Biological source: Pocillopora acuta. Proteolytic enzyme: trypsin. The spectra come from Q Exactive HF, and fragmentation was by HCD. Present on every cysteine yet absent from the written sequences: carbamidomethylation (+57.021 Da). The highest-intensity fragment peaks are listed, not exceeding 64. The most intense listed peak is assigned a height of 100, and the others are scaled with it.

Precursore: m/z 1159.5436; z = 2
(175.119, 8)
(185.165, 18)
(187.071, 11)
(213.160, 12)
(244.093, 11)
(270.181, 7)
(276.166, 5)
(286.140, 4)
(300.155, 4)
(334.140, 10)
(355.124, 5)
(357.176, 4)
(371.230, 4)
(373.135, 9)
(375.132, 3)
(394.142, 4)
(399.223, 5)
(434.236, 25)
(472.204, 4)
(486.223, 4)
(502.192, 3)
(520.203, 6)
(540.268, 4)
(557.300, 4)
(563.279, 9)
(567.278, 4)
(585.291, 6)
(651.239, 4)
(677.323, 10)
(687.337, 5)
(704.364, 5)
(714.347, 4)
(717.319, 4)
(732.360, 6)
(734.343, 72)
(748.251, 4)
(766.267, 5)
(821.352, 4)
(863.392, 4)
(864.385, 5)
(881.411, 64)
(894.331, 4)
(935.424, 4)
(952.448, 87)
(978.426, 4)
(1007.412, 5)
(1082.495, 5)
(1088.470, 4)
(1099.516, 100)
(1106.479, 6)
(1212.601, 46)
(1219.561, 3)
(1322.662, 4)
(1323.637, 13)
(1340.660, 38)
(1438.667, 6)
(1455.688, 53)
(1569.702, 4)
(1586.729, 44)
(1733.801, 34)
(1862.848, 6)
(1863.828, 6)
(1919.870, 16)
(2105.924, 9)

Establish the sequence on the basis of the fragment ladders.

The precursor m/z of 1159.5436 at charge 2+ translates to a neutral mass of 2317.073 Da.

From the C-terminus, the y series, with water plus one proton (19.018) as its origin:
y1 175.119: +156.101 = R
y2 276.166: +101.047 = T
y4 434.236: +158.070 = tentatively A + S, or G + T, order unknown
y5 563.279: +129.043 = E
y6 677.323: +114.044 = N
y7 734.343: +57.020 = G
y8 881.411: +147.068 = F
y9 952.448: +71.037 = A
y10 1099.516: +147.068 = F
y11 1212.601: +113.085 = L/I
y12 1340.660: +128.059 = Q
y13 1455.688: +115.028 = D
y14 1586.729: +131.041 = M
y15 1733.801: +147.072 = F
y16 1862.848: +129.047 = E
y17 1919.870: +57.022 = G
y19 2105.924: +186.054 = tentatively A + D, or E + G, order unknown
MH+ minus the last y ion: 212.16 = tentatively L/I + V, order unknown

The b series is read from the N-terminus and starts from a proton (1.007):
b2 213.160: +212.153 = tentatively L/I + V, order unknown
b3 270.181: +57.021 = G
b4 399.223: +129.042 = E
b(n) 585.291: +186.068 = tentatively W, or A + D, or E + G, order unknown
b(n) 732.360: +147.069 = F
b(n) 863.392: +131.032 = M
b(n) 978.426: +115.034 = D
b(n) 1106.479: +128.053 = Q
b(n) 1219.561: +113.082 = L/I

These steps get as far as {212.153}GEGEFMDQLFAFGNE{158.070}TR, leaving the gaps open. Read L as L or I.

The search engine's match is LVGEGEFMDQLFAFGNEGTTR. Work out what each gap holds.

Gap 212.153 -> LV (212.152)
Gap 158.070 -> GT (158.069)
Total: 2317.068 Da calculated, 2317.073 Da from the precursor.

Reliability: 0.99
Fragment matches: 175.119: y1, 185.165: a2, 187.071: internal-GE, 213.160: b2, 244.093: internal-DQ, 270.181: b3, 276.166: y2, 286.140: internal-VGE, 334.140: internal-GEF, 357.176: internal-DQL, 371.230: a4, 373.135: internal-GEGE, 375.132: internal-MDQ, 394.142: internal-FMD, 399.223: b4, 434.236: y4, 563.279: y5, 567.278: b6-H2O, 585.291: b6, 677.323: y6, 704.364: a7, 714.347: b7-H2O, 717.319: y7-NH3, 732.360: b7, 734.343: y7, 863.392: b8, 864.385: y8-NH3, 881.411: y8, 935.424: y9-NH3, 952.448: y9, 978.426: b9, 1082.495: y10-NH3, 1088.470: b10-H2O, 1099.516: y10, 1106.479: b10, 1212.601: y11, 1219.561: b11, 1322.662: y12-H2O, 1323.637: y12-NH3, 1340.660: y12, 1438.667: y13-NH3, 1455.688: y13, 1569.702: y14-NH3, 1586.729: y14, 1733.801: y15, 1862.848: y16, 1919.870: y17, 2105.924: y19